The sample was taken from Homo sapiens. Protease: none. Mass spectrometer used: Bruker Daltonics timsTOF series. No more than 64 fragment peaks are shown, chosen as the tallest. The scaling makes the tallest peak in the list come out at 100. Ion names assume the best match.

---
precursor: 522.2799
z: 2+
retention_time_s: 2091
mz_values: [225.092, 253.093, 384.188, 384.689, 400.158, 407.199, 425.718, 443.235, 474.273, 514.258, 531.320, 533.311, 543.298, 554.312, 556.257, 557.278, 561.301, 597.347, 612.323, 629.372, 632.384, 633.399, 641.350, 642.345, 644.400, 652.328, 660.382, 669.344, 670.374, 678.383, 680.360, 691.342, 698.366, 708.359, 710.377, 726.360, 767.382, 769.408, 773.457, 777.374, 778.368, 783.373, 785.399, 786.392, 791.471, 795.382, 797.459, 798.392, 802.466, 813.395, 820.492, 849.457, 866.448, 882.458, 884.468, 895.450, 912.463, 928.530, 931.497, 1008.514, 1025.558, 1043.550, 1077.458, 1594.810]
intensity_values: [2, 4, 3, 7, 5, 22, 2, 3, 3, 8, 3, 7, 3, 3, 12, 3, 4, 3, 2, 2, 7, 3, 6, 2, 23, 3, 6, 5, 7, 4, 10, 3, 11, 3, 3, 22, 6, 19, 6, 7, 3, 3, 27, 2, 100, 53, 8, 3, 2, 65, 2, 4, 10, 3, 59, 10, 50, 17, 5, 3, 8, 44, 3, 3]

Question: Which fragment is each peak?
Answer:
mz,ion
644.400,y6
791.471,y7 +F
928.530,y8 +H
253.093,b2 +DH
400.158,b3 +F
556.257,b4 +R
669.344,b5 +L
726.360,b6 +G
813.395,b7 +S
407.199,b7 2+
912.463,b8 +V
773.457,y7-H2O
708.359,b6-H2O
795.382,b7-H2O
641.350,a5
698.366,a6
785.399,a7
884.468,a8
1043.550,precursor
474.273,int FRLG
554.312,int HFRL
642.345,a5 iso1
786.392,a7 iso1

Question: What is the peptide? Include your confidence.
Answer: DHFRLGSVL, probability 99%

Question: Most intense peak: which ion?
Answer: m/z: 791.471 | Ion: y7 | Description: the last 7 residues (FRLGSVL), charge 1+

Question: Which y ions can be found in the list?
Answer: y6, y7 and y8.

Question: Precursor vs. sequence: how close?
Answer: The theoretical m/z is 522.2853, which gives an error of -10.3 ppm.